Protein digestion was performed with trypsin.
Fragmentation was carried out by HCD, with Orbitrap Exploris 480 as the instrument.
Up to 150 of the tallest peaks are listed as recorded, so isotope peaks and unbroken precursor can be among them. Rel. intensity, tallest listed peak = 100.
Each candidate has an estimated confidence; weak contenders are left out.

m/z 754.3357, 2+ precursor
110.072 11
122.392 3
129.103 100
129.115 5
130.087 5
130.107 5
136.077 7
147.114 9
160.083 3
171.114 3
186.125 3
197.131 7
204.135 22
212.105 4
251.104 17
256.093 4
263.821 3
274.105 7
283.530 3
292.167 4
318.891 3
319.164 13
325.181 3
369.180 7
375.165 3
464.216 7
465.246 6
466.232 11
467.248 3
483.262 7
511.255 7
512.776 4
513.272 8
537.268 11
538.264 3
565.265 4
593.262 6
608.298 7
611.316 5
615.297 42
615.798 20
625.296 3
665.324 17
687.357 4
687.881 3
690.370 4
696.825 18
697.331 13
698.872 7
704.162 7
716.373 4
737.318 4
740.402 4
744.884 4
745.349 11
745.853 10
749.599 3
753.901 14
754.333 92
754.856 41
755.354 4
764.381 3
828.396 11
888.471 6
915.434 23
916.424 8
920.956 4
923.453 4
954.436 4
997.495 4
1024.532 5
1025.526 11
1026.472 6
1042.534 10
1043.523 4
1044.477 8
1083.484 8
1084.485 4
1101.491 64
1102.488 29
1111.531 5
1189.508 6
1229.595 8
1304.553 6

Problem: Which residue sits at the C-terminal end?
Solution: Lysine, i.e. K.

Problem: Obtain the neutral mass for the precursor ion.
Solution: Applying (m/z − 1.00728) × 2 yields 1506.657 Da.

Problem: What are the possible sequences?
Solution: DYKGESYGAAFDGK
Reliability: probable

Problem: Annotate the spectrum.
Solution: y1 at 147.114, y2 at 204.135, y3 at 319.164, y4 at 466.232, y5 at 537.268, y6 at 608.298, y7 at 665.324, y8 at 828.396, y9 at 915.434, y10 at 1044.477, y11 at 1101.491, y12 at 1229.595, y12^2 at 615.297, y13^2 at 696.825, b4 at 464.216, b5 at 593.262, b11 at 1189.508, b12 at 1304.553, y1-H2O at 129.103, y1-NH3 at 130.087, y2-H2O at 186.125, y10-H2O at 1026.472, y11-H2O at 1083.484, a2 at 251.104, a5 at 565.265, precursor-H2O^2 at 745.349, int GES-H2O at 256.093, int GES at 274.105, int YK at 292.167, imm(Y) at 136.077, y1-H2O iso1 at 130.107, y12^2 iso1 at 615.798, y13^2 iso1 at 697.331, precursor-H2O^2 iso1 at 745.853, y11-H2O iso1 at 1084.485, y11 iso1 at 1102.488

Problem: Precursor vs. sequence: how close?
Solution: A theoretical m/z of 754.3386 puts the error at -3.9 ppm.

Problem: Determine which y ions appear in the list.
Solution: y1, y2, y3, y4, y5, y6, y7, y8, y9, y10, y11, y12 and y13.

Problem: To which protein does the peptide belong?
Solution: Peptidase C14 caspase domain-containing protein (C3Y92_11990, A0A4V0YQY3, Solidesulfovibrio carbinolicus), residues 175 to 188.

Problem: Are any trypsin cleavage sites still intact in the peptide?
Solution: It contains 1, located after K3.